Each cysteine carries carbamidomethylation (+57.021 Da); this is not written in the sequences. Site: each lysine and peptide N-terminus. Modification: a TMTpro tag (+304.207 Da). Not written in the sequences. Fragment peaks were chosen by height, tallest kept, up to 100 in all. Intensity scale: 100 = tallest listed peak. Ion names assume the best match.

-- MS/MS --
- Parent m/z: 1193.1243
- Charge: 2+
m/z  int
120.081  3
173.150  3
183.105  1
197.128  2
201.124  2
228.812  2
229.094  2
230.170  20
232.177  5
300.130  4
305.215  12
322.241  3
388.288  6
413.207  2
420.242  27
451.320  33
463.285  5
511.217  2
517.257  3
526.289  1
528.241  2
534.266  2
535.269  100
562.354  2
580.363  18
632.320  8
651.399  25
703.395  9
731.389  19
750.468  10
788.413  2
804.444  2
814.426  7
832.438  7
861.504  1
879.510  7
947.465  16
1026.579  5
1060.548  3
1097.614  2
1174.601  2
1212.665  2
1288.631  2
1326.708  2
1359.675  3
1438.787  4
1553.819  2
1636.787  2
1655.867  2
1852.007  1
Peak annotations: 451.32 is y1, 580.36 is y2, 651.40 is y3, 750.47 is y4, 879.51 is y5, 1026.58 is y6, 1097.61 is y7, 1438.79 is y10, 1553.82 is y11, 420.24 is b1, 535.27 is b2, 632.32 is b3, 731.39 is b4, 832.44 is b5, 947.47 is b6, 1060.55 is b7, 1174.60 is b8, 1288.63 is b9, 1359.68 is b10, 562.35 is y2-18, 861.50 is y5-18, 517.26 is b2-18, 814.43 is b5-18, 703.40 is a4, 804.44 is a5, 197.13 is int PV, 201.12 is int VT, 229.09 is int NN, 300.13 is int NNA, 526.29 is int PVTN[+0.9840]L, 120.08 is imm(F), 305.22 is whole tag
Proposed peptides:
* DDPVTN[+0.9840]LNNAFEVAEK, 99%
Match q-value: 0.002
From protein: Alpha-actinin-4 (ACTN4, O43707)
Position in protein: 218-233
Organism: Homo sapiens

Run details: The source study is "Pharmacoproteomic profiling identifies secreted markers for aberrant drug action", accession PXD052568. Sample organism: Homo sapiens. enzyme=trypsin.